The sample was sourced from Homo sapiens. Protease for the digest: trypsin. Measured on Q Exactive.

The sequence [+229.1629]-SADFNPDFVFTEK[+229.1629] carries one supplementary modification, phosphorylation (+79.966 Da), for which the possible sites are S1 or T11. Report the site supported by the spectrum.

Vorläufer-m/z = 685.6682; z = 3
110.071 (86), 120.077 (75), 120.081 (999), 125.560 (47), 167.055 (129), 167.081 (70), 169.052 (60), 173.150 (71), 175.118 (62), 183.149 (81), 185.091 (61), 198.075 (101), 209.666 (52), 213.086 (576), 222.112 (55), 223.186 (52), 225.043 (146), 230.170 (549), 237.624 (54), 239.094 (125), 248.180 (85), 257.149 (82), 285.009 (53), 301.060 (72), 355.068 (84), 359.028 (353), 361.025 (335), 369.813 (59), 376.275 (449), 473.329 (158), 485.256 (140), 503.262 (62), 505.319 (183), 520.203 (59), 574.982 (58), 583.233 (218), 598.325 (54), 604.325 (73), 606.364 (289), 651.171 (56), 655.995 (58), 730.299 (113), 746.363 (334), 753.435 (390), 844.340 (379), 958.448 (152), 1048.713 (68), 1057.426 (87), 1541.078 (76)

The modified residue is S1: [+229.1629]-S[+79.9663]ADFNPDFVFTEK[+229.1629]. Looking at y3 at 606.364, y4 at 753.435 and b5 at 844.340, the match is with S1, not with T11.

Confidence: 99%
Identified fragments:
m/z 376.275: y1
m/z 505.319: y2
m/z 606.364: y3
m/z 753.435: y4
m/z 583.233: b3
m/z 730.299: b4
m/z 844.340: b5
m/z 485.256: b3-H3PO4
m/z 746.363: b5-H3PO4
m/z 958.448: b7-H3PO4
m/z 185.091: internal-PD-CO
m/z 213.086: internal-PD
m/z 120.081: Imm-F
m/z 230.170: whole tag